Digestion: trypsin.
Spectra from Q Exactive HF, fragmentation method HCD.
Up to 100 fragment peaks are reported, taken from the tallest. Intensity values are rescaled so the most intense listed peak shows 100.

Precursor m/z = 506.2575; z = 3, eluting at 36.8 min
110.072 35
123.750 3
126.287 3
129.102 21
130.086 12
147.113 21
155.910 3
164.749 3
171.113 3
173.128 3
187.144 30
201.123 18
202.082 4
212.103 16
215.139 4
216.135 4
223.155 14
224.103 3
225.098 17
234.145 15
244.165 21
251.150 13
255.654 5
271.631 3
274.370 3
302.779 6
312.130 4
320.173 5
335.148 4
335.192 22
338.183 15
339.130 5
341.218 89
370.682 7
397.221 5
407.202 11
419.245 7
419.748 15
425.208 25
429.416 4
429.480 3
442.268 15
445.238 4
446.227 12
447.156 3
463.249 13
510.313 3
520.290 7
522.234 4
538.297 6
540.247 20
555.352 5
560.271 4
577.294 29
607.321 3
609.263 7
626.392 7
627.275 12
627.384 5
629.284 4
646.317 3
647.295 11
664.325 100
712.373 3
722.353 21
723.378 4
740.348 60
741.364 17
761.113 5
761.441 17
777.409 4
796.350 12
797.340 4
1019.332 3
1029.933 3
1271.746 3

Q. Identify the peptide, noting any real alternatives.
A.
- ISHSLSDISNQTSK: 99%

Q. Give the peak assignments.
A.
ion	m/z
H immonium	110.072
y1-H2O	129.102
y1-NH3	130.086
y1	147.113
a2	173.128
b2	201.123
internal SN	202.082
y2-H2O	216.135
internal SH	225.098
y2	234.145
internal SHS	312.130
b3-H2O	320.173
y3	335.192
b3	338.183
b7^2	370.682
b4-H2O	407.202
y4-H2O	445.238
y4-NH3	446.227
y4	463.249
b5-H2O	520.290
b5	538.297
y5-NH3	560.271
y5	577.294
b6-H2O	607.321
y6-H2O	646.317
y6-NH3	647.295
y6	664.325
b7-H2O	722.353
y7	777.409

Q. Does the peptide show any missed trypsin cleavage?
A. No site was missed.

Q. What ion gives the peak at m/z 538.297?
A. The peak at m/z 538.297 is b5: the first 5 residues (ISHSL), charge 1+.

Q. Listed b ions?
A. b2, b3, b5 and b7.

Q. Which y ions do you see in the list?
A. y1, y2, y3, y4, y5, y6 and y7.